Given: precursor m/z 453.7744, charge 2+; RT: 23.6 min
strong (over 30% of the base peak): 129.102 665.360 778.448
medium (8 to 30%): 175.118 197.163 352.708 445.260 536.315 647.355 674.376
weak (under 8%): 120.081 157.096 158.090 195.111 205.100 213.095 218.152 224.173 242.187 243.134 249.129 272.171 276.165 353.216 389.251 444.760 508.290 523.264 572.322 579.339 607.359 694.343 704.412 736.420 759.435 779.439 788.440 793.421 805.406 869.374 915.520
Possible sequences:
1) KLEFLTR (0.99)
Mods: none; Formula: C42H71N11O11; Calculated monoisotopic mass: 905.5335 Da; Intensity explained: 64%; Bonds covered: 6 of 6; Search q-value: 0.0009
What each peak is: y1 175.12, y2 276.17, y3 389.25, y4 536.32, y5 665.36, y6 778.45, b2 242.19, y1-NH3 158.09, y5-H2O 647.36, b2-H2O 224.17, b3-H2O 353.22, prec-H2O²⁺ 444.76, prec-NH3²⁺ 445.26, int. LE 243.13, immonium F 120.08

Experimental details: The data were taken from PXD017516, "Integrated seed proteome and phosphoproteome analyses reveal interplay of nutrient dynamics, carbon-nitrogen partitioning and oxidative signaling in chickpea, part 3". Sample: Cicer arietinum. Enzymatic digestion was performed using trypsin. Data acquired on TripleTOF 6600.